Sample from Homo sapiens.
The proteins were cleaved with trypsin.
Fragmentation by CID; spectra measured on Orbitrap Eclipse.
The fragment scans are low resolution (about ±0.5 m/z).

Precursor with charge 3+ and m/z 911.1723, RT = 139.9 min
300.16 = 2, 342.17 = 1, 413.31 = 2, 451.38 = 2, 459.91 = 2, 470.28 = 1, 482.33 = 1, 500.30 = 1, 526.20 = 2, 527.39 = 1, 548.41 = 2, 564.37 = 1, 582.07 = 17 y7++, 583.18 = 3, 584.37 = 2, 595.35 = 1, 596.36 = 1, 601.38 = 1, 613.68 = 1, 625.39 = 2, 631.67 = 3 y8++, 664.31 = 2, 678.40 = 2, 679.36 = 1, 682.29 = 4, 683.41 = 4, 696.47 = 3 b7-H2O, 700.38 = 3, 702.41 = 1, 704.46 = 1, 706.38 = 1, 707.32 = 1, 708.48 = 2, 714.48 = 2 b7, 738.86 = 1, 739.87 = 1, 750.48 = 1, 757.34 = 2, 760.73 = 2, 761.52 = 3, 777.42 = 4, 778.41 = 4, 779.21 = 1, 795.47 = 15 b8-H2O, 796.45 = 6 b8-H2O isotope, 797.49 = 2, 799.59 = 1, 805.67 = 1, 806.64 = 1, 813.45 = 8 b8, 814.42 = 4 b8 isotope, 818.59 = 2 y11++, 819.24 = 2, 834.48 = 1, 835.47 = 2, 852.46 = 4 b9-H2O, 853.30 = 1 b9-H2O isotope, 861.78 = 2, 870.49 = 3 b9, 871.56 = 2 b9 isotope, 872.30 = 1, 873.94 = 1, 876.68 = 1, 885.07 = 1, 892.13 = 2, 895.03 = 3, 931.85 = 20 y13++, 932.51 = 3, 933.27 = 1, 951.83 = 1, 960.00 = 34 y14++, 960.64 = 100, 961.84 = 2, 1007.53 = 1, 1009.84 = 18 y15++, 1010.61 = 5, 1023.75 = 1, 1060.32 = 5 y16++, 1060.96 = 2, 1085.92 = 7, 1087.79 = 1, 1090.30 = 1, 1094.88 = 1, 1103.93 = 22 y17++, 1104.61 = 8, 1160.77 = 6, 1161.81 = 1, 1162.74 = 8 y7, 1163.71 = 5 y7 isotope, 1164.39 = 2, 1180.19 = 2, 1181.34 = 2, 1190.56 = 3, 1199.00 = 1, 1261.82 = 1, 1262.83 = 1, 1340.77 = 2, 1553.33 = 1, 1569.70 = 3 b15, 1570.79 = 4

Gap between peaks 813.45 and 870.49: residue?
The distance between the peaks is 57.04, which fits the residue mass of glycine (G), 57.02.

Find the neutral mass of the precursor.
2730.495 Da. Working: subtract the proton mass 1.00728 from the m/z, then multiply by 3.

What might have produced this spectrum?
AEVLISTVGPEDC[Carbamidomethyl]VVPFLTRPK[TMTpro] (99%)

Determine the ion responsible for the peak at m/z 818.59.
The identity of the m/z 818.59 peak is y11++: the last 11 residues (DCVVPFLTRPK), charge 2+.

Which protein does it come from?
Methionine--tRNA ligase, cytoplasmic (MARS1, P56192), residues 26 to 47.

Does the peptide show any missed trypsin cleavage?
None present.